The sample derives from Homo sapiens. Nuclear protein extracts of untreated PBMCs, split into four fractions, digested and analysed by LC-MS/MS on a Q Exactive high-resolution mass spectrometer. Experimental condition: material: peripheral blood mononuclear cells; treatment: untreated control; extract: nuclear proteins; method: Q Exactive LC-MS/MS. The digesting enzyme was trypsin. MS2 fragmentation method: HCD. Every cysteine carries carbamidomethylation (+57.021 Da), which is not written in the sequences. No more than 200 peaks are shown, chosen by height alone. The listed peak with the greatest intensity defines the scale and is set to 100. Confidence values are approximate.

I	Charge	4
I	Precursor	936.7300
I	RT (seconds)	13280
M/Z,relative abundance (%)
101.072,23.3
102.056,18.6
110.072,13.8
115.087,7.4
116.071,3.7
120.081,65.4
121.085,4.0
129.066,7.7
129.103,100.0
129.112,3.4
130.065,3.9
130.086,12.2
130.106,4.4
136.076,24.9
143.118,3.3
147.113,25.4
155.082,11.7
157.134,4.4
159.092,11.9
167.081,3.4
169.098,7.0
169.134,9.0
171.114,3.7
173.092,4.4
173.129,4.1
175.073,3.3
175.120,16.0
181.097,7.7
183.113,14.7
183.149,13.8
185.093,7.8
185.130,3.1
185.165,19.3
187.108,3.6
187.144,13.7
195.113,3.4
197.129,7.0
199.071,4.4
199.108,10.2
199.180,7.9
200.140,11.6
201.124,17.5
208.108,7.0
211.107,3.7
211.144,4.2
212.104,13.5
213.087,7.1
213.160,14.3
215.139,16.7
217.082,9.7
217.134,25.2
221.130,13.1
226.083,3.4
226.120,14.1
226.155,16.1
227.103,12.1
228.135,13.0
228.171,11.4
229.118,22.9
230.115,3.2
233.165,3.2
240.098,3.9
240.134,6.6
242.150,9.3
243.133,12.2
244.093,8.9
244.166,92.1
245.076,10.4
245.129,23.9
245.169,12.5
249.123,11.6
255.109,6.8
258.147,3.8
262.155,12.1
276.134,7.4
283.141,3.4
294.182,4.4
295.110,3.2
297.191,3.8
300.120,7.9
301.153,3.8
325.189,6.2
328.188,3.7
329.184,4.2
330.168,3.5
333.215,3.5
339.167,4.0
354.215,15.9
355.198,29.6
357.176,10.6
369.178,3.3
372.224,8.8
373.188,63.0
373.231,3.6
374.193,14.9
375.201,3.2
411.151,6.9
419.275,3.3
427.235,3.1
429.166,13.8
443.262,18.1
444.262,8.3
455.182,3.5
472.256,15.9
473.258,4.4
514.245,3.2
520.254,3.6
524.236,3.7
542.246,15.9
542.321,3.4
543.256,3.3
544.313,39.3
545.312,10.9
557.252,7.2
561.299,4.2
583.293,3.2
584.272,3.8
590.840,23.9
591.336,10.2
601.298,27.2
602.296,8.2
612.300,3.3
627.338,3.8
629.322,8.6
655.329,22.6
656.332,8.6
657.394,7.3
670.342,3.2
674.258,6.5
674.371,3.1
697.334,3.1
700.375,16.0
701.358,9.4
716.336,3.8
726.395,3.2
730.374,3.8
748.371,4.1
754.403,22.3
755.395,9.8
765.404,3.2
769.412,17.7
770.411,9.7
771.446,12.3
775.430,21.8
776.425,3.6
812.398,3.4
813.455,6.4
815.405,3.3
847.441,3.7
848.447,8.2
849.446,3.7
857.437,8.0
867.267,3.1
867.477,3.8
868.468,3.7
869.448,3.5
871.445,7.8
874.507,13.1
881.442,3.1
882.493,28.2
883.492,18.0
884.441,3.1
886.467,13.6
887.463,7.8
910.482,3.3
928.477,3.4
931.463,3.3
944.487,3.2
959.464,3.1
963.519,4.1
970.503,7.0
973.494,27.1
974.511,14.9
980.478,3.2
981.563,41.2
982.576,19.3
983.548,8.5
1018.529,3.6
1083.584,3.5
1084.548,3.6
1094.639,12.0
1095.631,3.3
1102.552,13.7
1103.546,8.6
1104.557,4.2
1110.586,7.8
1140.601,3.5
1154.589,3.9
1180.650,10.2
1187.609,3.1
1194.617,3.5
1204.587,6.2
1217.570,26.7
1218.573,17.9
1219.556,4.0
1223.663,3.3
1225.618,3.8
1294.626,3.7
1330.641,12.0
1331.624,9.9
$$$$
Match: VKPDSEILVIEN(+0.98)GTAFPFQVEVLDESDNITAQPK, probability 0.75 / VKPDSEILVIENGTAFPFQVEVLDESDNITAQPK via the M+1 peak, probability 0.10 / VKPDSEILVIENGTAFPFQ(+0.98)VEVLDESDNITAQPK, probability 0.10
Neutral mass: 3742.891 Da
Assigned peaks, assuming the first:
- 129.103: y1-H2O+
- 244.166: y2+
- 120.081: imm F
- 373.188: internal-PFQ
- 981.563: b9+
- 544.313: y5+
- 355.198: y3-NH3+
- 882.493: b8+
- 601.298: internal-PFQVE
- 973.494: y9+
- 1217.570: y11+
- 147.113: y1+
- 101.072: imm Q
- 655.329: internal-PDSEIL
- 754.403: y7-NH3+
- 102.056: imm E
- 443.262: y4+
- 883.492: b8+ M+1
- 1218.573: y11+ M+1
- 769.412: b7+
- 226.155: y2-H2O+
- 354.215: y3-H2O+
- 472.256: internal-PFQV
- 542.246: internal-PDSEI
- 374.193: internal-PFQ M+1
- 1102.552: y10+
- 886.467: y8+
- 212.104: internal-GTA-H2O
- 245.169: y2+ M+1
- 771.446: y7+
- 130.086: y1-NH3+
- 1330.641: y12+
- 1094.639: b10+
- 228.171: b2+
- 545.312: y5+ M+1
- 357.176: internal-QVE
- 770.411: b7+ M+1
- 372.224: y3+
- 656.332: internal-PDSEIL M+1
- 444.262: y4+ M+1
- 602.296: internal-PFQVE M+1
- 300.120: internal-PDS
- 887.463: y8+ M+1
- 657.394: y6+
- 473.258: internal-PFQV M+1
- 211.144: b2-NH3+
- 329.184: internal-NIT
- 121.085: imm F M+1
- 339.167: internal-QVE-H2O
- 301.153: internal-TAQ
- 328.188: internal-VEV
- 868.468: y8-H2O+
- 373.231: y3+ M+1
- 520.254: internal-FPFQ
- 869.448: y8-NH3+
- 330.168: internal-SEI
- 283.141: internal-TAQ-H2O
- 543.256: y10-NH3++
- 375.201: internal-FQV
- 230.115: internal-GTA
- 884.441: y16-H2O++